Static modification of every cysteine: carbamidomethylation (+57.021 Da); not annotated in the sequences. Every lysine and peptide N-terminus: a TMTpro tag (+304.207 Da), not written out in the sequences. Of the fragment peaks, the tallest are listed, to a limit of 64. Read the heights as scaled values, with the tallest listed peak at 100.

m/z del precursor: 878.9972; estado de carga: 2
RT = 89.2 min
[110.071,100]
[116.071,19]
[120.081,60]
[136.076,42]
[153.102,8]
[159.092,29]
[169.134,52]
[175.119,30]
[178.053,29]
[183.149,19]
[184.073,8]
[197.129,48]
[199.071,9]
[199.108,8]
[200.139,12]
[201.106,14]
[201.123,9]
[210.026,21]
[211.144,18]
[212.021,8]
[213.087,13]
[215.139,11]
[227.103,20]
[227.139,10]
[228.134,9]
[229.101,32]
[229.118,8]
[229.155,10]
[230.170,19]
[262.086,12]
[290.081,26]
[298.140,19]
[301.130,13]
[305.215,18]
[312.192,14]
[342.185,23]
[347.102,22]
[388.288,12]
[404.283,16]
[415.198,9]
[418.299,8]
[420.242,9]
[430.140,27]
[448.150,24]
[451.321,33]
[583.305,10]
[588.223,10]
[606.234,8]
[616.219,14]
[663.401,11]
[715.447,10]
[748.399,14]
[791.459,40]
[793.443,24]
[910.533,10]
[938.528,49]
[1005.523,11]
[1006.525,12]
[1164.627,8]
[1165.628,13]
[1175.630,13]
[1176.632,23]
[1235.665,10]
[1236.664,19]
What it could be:
* VTGTQFPEAPLPVP, probability 99%
Molecular formula: C76[13C]7H130N16[15N]2O23
Precursor mass error: +3.8 ppm
Intensity explained: 25%
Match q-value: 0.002
Protein: Bifunctional epoxide hydrolase 2 (Ephx2, P34914)
Species: Mus musculus
Observed mass: 1755.980 Da
Cleavage: one end was not made by the enzyme
Residues the ladder does not order: T2-T4, P7-E8, P10-L11
Annotation:
mz,ion
116.071,y1
120.081,immonium F
197.129,y2-H2O
215.139,y2
305.215,cleaved tag
312.192,y3
404.283,b1
663.401,b4
791.459,b5
910.533,a6
938.528,b6
1164.627,b8
1235.665,b9

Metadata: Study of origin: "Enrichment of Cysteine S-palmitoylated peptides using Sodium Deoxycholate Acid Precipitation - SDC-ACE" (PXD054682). Species listed for the study: Acyrthosiphon pisum and Mus musculus. Recorded for this sample: material: tissue membrane protein fraction (pooled TMT mix of six tissues); tmt channels: kidney, heart, brain, liver, brown adipose tissue, white adipose tissue (2 replicates each), tissue mixture; extract: SDC-ACE enriched de-palmitoylated peptides; method: TMTpro labelling, high pH RP fractionation, Orbitrap Exploris 480, HCD; fraction: high pH fraction 04. Digestion was done with trypsin. Ions fragmented via HCD.